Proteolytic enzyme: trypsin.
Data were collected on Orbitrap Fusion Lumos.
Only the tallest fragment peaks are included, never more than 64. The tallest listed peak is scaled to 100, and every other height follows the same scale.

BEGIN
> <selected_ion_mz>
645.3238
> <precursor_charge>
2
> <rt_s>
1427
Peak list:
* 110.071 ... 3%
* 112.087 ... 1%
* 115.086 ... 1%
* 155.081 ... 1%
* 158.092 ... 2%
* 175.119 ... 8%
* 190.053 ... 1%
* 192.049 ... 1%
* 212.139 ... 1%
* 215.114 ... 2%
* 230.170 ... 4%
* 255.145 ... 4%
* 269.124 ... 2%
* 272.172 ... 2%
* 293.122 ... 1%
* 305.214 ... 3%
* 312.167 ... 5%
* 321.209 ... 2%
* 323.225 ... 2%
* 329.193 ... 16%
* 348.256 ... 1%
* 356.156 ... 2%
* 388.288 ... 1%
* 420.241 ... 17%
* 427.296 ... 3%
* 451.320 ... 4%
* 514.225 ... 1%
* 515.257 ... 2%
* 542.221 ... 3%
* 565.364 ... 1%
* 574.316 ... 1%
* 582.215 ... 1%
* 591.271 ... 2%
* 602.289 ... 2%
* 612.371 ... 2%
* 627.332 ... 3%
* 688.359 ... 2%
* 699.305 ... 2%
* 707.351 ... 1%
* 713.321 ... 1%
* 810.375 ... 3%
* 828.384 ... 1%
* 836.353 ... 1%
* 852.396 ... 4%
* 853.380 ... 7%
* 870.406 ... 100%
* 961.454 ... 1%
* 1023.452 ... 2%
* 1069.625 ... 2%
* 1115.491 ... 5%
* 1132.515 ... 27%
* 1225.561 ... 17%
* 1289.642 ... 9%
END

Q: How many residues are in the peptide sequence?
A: The peptide has 10 residues.

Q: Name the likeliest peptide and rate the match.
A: [+304.2071]-DPGNSGEGPR (0.99)

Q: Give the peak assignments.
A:
| m/z | ion |
|---|---|
| 870.406 | y9 |
| 420.241 | b1 |
| 329.193 | y3 |
| 1289.642 | precursor |
| 175.119 | y1 |
| 853.380 | y9-NH3 |
| 312.167 | y3-NH3 |
| 255.145 | y2-NH3 |
| 852.396 | y9-H2O |
| 305.214 | tag ion |
| 542.221 | int PGNSGE |
| 269.124 | int PGN |
| 272.172 | y2 |
| 515.257 | y5 |
| 699.305 | y7-NH3 |
| 158.092 | y1-NH3 |
| 602.289 | y6 |
| 688.359 | b4 |
| 356.156 | int PGNS |
| 155.081 | int PG |
| 574.316 | b3 |
| 961.454 | b7 |
| 112.087 | R-NH3 immonium |